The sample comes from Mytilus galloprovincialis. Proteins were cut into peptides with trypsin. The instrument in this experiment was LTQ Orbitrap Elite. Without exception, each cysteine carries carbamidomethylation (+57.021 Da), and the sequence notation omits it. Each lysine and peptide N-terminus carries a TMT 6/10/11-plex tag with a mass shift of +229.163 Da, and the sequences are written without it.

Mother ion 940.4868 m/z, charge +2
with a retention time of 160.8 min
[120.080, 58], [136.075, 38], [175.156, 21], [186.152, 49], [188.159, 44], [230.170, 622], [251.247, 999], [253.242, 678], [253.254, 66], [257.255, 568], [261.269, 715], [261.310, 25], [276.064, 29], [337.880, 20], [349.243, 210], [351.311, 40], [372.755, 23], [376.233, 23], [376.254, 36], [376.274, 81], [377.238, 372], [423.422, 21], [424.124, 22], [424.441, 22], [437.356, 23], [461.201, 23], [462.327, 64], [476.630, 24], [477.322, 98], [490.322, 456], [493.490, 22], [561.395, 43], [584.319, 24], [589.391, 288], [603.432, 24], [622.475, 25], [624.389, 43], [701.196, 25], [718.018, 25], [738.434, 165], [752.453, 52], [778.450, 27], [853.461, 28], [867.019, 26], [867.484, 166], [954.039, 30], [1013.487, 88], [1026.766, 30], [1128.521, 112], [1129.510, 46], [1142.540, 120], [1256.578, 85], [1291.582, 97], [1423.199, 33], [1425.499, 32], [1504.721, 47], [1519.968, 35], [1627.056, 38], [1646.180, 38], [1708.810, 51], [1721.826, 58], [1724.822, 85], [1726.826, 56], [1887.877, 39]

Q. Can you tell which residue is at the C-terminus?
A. Lysine [K].

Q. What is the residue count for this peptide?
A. Peptide length = 11 residues.

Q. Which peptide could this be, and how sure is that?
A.
1) FLVYDCDNFTK (99%)

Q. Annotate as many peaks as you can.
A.
m/z 376.274: y1
m/z 477.322: y2
m/z 624.389: y3
m/z 738.434: y4
m/z 853.461: y5
m/z 1013.487: y6
m/z 1128.521: y7
m/z 1291.582: y8
m/z 377.238: b1
m/z 490.322: b2
m/z 589.391: b3
m/z 752.453: b4
m/z 867.484: b5
m/z 1142.540: b7
m/z 1256.578: b8
m/z 349.243: a1
m/z 462.327: a2
m/z 561.395: a3
m/z 120.080: F immonium
m/z 136.075: Y immonium
m/z 230.170: cleaved tag